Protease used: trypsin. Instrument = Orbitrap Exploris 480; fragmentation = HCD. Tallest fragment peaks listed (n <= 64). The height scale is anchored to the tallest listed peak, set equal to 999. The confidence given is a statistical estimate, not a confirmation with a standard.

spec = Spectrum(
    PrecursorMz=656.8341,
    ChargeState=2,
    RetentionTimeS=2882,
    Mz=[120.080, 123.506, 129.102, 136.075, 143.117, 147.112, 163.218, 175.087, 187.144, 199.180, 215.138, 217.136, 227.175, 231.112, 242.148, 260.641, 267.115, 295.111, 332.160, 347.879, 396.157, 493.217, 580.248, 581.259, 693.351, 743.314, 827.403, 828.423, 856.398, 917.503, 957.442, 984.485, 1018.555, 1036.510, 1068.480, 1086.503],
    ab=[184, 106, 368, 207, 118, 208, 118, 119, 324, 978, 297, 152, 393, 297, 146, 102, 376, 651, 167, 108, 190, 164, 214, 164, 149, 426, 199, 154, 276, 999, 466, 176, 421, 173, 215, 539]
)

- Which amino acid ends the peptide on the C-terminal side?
  The residue is lysine (K).

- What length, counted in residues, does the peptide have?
  Residues: 10.

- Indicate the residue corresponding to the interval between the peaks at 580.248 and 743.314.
  The peaks are 163.066 apart, matching tyrosine (Y) with residue mass 163.063.

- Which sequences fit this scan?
  - LLETLYSC[Carbamidomethyl]WK (firm, 99%)

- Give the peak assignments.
  129.102 y1-H2O; 136.075 imm. Y; 147.112 y1; 199.180 a2; 227.175 b2; 493.217 y3; 580.248 y4; 743.314 y5; 856.398 y6; 957.442 y7; 1068.480 y8-H2O; 1086.503 y8